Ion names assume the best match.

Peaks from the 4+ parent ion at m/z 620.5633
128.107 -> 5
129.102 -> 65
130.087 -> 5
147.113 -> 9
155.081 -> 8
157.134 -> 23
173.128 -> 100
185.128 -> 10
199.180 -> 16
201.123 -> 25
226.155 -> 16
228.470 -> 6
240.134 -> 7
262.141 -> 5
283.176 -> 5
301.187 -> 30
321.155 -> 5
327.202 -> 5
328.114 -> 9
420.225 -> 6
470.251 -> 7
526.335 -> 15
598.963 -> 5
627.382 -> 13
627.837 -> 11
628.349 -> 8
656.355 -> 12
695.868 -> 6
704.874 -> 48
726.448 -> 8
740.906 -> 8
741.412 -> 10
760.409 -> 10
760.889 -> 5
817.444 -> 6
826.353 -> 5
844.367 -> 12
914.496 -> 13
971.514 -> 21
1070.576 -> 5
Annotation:
147.113: y1 +K
262.141: y2 +D
817.444: y7
914.496: y8 +P
971.514: y9 +G
1070.576: y10 +V
627.837: y12^2 +PS
656.355: y13^2 +G
704.874: y14^2 +P
470.251: y14^3
185.128: b2 +AL
844.367: b9
129.102: y1-18
130.087: y1-17
695.868: y14-18^2
826.353: b9-18
157.134: a2
328.114: internal PDD
Likeliest peptide: ALSGTSPDDVQPGPSVGPPSKDKDK
How sure: 90%
Bond coverage: 11 of 24
Source protein: Nitric oxide synthase-interacting protein (NOSIP, Q9Y314)
Precursor neutral mass: 2478.224 Da
Order taken from the database: A1-L2, S3-D9, V10-Q11, P14-S15, P19-K23
Another precursor seems to contribute: TVIIKEEEEDTAEKPGKEEDVVTPKPGK (5+), giving b2 201.123, y3 301.187, y5 526.335, y6 627.382, y7 726.448

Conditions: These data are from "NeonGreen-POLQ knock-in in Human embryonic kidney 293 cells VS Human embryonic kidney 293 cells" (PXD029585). Biological source: Homo sapiens. Recorded for this sample: strain: HEK-293T; material: nuclear extract; extract: mNeonGreen-Trap immunoprecipitation. The proteins had been digested by trypsin. Instrument and fragmentation method: Orbitrap Exploris 480, HCD.